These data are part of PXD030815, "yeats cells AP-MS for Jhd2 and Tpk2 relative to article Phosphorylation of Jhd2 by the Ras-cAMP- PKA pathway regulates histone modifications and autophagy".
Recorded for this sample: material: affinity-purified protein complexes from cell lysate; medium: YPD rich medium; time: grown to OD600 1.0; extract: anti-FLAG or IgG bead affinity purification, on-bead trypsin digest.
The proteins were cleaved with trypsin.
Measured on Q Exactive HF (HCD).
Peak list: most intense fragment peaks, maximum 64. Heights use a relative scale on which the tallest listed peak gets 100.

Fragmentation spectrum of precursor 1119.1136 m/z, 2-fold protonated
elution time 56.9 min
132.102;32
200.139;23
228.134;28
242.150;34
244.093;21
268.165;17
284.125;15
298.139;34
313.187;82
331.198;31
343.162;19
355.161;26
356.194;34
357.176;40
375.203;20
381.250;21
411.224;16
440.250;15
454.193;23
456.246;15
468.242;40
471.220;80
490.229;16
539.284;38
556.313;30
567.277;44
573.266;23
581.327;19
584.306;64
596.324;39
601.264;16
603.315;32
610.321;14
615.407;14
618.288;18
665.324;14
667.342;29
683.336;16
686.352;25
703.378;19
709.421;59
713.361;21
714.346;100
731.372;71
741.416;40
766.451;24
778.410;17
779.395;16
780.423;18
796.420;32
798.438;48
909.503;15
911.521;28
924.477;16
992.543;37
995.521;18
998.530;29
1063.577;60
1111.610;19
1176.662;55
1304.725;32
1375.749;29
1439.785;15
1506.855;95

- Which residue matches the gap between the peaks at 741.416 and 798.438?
  Gap 57.022: glycine (G), residue mass 57.021.

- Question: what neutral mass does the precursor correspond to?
  2236.213 Da; that is (m/z − 1.00728) times 2.

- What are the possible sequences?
  NLQDLFPGIISQLGPEAIQAL - very high

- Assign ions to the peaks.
  132.102 -> y1+; 200.139 -> a2+; 228.134 -> b2+; 242.150 -> internal LQ; 244.093 -> internal QD; 268.165 -> internal PGI; 284.125 -> internal GPE; 298.139 -> internal PEA; 313.187 -> y3-H2O+; 331.198 -> y3+; 355.161 -> internal GPEA; 356.194 -> b3+; 357.176 -> internal LQD; 381.250 -> internal PGII; 411.224 -> internal PEAI; 454.193 -> b4-NH3+; 471.220 -> b4+; 539.284 -> internal PEAIQ; 556.313 -> a5+; 567.277 -> b5-NH3+; 584.306 -> b5+; 610.321 -> internal PEAIQA; 703.378 -> a6+; 713.361 -> b6-H2O+; 714.346 -> b6-NH3+; 731.372 -> b6+; 741.416 -> y7+; 780.423 -> y8-H2O+; 798.438 -> y8+; 911.521 -> y9+; 998.530 -> b9+; 1111.610 -> b10+; 1439.785 -> b13+; 1506.855 -> y15+

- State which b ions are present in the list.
  b2, b3, b4, b5, b6, b9, b10 and b13.